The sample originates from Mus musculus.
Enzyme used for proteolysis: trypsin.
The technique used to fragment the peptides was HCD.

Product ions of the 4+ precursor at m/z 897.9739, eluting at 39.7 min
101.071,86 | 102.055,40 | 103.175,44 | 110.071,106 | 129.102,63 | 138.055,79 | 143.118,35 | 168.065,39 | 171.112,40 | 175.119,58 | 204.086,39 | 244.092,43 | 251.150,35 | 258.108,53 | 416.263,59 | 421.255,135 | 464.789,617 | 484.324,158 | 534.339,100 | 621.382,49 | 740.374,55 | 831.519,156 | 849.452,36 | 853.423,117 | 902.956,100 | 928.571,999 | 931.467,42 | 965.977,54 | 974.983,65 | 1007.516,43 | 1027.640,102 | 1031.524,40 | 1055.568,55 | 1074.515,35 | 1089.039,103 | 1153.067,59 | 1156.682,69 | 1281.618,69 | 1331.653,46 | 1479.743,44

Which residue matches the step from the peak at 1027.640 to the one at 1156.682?
That is a gap of 129.042, so it matches glutamate (E) (residue mass 129.043).

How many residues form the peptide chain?
Peptide length = 34 residues.

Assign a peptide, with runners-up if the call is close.
* AVLHIGEEGTKEGASPEVGSLDQQEVPPLHPVIR, probability 0.99

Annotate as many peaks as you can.
101.071 (immonium Q) | 102.055 (immonium E) | 110.071 (immonium H) | 143.118 (a2) | 171.112 (b2) | 175.119 (y1) | 244.092 (internal DQ) | 251.150 (internal LH) | 258.108 (internal QE) | 416.263 (y7^2+) | 421.255 (b4) | 464.789 (y8^2+) | 484.324 (y4) | 534.339 (b5) | 621.382 (y5) | 740.374 (b15^2+) | 831.519 (y7) | 849.452 (b8) | 853.423 (b17^2+) | 902.956 (b18^2+) | 928.571 (y8) | 931.467 (b19^2+) | 965.977 (b20-18^2+) | 974.983 (b20^2+) | 1007.516 (b10) | 1027.640 (y9) | 1031.524 (b21^2+) | 1055.568 (y19^2+) | 1089.039 (b22^2+) | 1153.067 (b23^2+) | 1156.682 (y10) | 1281.618 (b25^2+) | 1479.743 (b15)

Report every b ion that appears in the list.
b2, b4, b5, b8, b10, b15, b17, b18, b19, b20, b21, b22, b23 and b25.

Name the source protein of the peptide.
Thyroxine-binding globulin (Serpina7, P61939), residues 356 to 389.

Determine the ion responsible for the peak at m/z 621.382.
m/z: 621.382 | Ion: y5 | Description: the last 5 residues (HPVIR), charge 1+

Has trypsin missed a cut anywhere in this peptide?
1 (after K11).